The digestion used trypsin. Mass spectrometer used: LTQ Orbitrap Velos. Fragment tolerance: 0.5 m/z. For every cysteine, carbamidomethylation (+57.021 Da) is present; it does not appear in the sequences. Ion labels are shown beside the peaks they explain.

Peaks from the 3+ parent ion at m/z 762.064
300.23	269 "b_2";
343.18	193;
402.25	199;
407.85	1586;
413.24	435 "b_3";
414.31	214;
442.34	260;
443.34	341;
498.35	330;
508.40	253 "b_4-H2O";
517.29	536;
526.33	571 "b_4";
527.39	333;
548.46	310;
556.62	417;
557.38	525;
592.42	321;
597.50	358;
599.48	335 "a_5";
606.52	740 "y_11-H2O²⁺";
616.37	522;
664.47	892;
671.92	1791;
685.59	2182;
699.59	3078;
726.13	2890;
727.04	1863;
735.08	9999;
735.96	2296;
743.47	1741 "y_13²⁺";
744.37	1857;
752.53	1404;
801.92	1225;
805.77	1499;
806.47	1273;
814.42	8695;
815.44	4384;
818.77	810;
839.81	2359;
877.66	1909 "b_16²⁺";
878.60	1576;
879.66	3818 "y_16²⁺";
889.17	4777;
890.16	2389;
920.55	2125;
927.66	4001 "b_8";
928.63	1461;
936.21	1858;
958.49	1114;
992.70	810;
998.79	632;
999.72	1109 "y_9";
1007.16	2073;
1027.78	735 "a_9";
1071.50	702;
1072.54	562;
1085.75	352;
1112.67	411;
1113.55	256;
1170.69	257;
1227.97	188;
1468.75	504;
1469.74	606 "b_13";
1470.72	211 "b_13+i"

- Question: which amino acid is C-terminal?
  Lysine (K).

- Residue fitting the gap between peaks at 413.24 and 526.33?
  Difference 113.09, in line with leucine or isoleucine (L/I) (residue mass 113.08).

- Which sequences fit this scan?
  IWILTGDKQETAINIGHSCK
Estimated confidence: 99%
Also possible: none

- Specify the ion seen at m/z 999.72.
  Ion: y_9. m/z: 999.72. Corresponds to the last 9 residues (AINIGHSCK), charge 1+.

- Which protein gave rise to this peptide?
  Phospholipid-transporting ATPase IA (ATP8A1, Q9Y2Q0), residues 681 to 700.